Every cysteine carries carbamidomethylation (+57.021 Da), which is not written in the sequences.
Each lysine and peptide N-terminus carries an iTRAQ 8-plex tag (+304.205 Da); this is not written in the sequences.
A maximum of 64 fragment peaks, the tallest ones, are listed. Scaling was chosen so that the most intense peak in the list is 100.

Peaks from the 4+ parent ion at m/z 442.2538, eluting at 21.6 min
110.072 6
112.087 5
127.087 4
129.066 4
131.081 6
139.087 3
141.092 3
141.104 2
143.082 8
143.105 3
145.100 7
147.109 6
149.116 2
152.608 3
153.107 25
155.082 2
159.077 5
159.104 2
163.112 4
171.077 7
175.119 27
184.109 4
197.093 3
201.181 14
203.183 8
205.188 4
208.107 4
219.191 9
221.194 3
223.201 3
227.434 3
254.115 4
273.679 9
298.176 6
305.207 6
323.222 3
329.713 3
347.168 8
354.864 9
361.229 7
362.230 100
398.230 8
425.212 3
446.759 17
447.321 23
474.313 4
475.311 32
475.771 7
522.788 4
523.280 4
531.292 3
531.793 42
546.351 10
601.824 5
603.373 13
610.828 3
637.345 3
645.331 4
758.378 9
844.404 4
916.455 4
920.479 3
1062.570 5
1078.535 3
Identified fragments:
* 175.119 = y1 +R
* 347.168 = y3 +GD
* 446.759 = y5(2+) +P(ox)K
* 298.176 = y5(3+)
* 1062.570 = y7 +P(ox)G
* 531.793 = y7(2+)
* 354.864 = y7(3+)
* 610.828 = y9(2+) +GT
* 362.230 = b1 +G
* 475.311 = b2 +I
* 546.351 = b3 +A
* 603.373 = b4 +G
* 522.788 = y7-H2O(2+)
* 523.280 = y7-NH3(2+)
* 601.824 = y9-H2O(2+)
* 637.345 = y10-H2O(2+)
* 447.321 = a2
* 129.066 = int. AG
* 131.081 = int. GT-CO
* 143.082 = int. P(ox)G-CO
* 159.077 = int. GT
* 171.077 = int. P(ox)G
* 112.087 = Imm-R-NH3
Top hit: GIAGTP(ox)GP(ox)KGDR
ID confidence: likely
Lower-ranked matches: none

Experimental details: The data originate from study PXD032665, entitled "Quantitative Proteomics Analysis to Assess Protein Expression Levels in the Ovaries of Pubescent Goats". The origin of the sample is Capra hircus. The study compares ovarian protein abundance between prepubertal and pubertal goats of an indigenous breed to find proteins linked to puberty onset. Left ovaries from three prepubertal and three pubertal goats were labelled with iTRAQ, pooled and analysed together by LC-MS/MS. Digestion was done with trypsin. Instrument of acquisition: Q Exactive HF.